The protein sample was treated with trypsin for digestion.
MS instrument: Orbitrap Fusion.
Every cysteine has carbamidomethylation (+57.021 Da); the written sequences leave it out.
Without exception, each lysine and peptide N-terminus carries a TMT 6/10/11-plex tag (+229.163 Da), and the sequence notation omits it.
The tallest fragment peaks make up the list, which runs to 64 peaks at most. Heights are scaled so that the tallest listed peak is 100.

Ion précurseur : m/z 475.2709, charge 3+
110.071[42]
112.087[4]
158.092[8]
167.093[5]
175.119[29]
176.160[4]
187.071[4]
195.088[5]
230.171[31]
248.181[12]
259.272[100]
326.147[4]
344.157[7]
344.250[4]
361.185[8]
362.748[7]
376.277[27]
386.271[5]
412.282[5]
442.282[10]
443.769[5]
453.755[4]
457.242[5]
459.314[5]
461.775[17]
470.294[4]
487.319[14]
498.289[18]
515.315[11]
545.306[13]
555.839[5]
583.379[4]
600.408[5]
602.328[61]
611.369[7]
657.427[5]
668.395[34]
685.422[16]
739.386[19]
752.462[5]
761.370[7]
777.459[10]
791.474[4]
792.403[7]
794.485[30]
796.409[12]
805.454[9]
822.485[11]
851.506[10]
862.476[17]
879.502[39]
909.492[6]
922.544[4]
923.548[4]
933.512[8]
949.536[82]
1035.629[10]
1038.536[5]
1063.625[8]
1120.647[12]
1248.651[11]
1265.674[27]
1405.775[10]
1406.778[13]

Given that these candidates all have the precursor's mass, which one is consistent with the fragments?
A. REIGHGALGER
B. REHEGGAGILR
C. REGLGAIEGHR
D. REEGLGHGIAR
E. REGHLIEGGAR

A

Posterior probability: 99%
Fragment annotation: 602.328 is y6, 110.071 is imm(H), 879.502 is b6, 668.395 is b4-NH3, 230.171 is whole tag, 794.485 is a5, 175.119 is y1, 739.386 is y7, 498.289 is b2-NH3, 862.476 is b6-NH3, 685.422 is b4, 487.319 is a2, 545.306 is y5, 1120.647 is b9, 796.409 is y8, 822.485 is b5, 515.315 is b2, 851.506 is a6, 1035.629 is a8, 805.454 is b5-NH3, 361.185 is y3, 158.092 is y1-NH3, 1063.625 is b8, 933.512 is b7-NH3, 344.157 is y3-NH3, 611.369 is b3-NH3, 909.492 is y9, 386.271 is b1, 657.427 is a4, 600.408 is a3, 1038.536 is y10, 167.093 is internal GH-CO, 457.242 is y4-NH3, 195.088 is internal GH, 187.071 is internal GE, 112.087 is imm(R-NH3)